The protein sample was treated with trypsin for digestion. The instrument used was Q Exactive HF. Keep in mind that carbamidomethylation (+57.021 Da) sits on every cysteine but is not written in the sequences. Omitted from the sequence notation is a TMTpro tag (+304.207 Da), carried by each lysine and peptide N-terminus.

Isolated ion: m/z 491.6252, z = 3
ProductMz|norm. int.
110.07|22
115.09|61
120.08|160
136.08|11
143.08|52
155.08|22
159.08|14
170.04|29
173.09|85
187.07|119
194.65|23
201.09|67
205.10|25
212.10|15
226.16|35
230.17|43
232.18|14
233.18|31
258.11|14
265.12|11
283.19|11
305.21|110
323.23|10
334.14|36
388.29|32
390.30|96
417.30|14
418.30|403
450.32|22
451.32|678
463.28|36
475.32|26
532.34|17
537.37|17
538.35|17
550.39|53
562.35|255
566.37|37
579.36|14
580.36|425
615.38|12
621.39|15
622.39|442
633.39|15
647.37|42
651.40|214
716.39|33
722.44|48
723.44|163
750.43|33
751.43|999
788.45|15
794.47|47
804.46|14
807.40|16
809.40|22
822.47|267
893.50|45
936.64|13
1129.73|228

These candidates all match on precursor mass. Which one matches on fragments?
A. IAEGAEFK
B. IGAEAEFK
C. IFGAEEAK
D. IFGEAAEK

D fits best. b and y ions matched to peaks: 3 for A, 4 for B, 6 for C and 10 for D.

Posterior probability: 99%
Peaks accounted for:
mz,ion
451.32,y1
226.16,y1(2+)
580.36,y2
651.40,y3
722.44,y4
418.30,b1
622.39,b3
751.43,b4
822.47,b5
893.50,b6
562.35,y2-H2O
633.39,y3-H2O
804.46,b5-H2O
390.30,a1
537.37,a2
723.44,a4
794.47,a5
115.09,int AA-CO
143.08,int AA
159.08,int GE-CO
173.09,int EA-CO
187.07,int GE
201.09,int EA
205.10,int FG
258.11,int GEA
334.14,int FGE
120.08,immonium F
305.21,tag ion